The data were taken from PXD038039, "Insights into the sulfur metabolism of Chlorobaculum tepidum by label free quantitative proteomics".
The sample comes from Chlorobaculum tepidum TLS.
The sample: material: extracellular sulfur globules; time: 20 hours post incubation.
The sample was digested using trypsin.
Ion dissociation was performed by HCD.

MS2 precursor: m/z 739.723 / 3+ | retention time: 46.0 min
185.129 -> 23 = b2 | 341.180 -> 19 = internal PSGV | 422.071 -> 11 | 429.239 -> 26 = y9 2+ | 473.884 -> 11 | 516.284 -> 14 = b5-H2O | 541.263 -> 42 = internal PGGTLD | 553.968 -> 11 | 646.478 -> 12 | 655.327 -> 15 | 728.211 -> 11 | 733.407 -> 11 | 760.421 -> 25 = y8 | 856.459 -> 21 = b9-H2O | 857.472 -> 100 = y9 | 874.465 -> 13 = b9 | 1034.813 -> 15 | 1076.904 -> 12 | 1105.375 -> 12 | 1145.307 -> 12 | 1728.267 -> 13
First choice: LAFTTPSGVWQTAPGGTLDVAK
Probability: 60%
Other possibilities: none found